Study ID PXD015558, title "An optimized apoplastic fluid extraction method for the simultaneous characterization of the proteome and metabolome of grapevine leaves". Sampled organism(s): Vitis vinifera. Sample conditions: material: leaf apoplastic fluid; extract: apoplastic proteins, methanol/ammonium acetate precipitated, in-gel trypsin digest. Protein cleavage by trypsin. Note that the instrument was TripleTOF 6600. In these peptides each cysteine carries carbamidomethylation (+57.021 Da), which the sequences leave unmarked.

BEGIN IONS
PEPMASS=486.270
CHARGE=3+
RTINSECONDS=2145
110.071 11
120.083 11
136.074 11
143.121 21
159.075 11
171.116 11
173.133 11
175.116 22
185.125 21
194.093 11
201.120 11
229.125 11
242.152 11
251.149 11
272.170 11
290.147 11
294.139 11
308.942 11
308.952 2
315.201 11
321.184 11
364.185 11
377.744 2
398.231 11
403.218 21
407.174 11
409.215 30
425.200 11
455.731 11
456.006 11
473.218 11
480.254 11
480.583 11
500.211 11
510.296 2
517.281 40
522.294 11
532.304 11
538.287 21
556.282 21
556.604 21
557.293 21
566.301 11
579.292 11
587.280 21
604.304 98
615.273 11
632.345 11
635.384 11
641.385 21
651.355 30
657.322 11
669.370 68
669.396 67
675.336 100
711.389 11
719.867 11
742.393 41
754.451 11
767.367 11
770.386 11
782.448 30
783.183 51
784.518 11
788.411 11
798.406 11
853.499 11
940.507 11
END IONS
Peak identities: 175.116 [y1] | 290.147 [y2] | 403.218 [y3] | 517.281 [y4] | 604.304 [y5] | 675.336 [y6] | 788.411 [y7] | 398.231 [b3] | 556.282 [b5] | 669.370 [b6] | 782.448 [b7] | 853.499 [b8] | 940.507 [b9] | 587.280 [y5-NH3] | 294.139 [y5-NH3^2+] | 657.322 [y6-H2O] | 770.386 [y7-H2O] | 538.287 [b5-H2O] | 651.355 [b6-H2O] | 754.451 [a7] | 480.254 [precursor-H2O^3+] | 480.583 [precursor-NH3^3+] | 159.075 [int. SA] | 185.125 [int. AL] | 251.149 [int. IH] | 409.215 [int. IHSA] | 110.071 [imm. H] | 120.083 [imm. F]
Suggested sequence: FIHSALLASNLDR (99%)
Mods: none
Molecular formula: C65H105N19O19
Calculated monoisotopic mass: 1455.7834 Da
Bonds covered: 9 of 12
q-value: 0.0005
Measured neutral mass: 1455.788 Da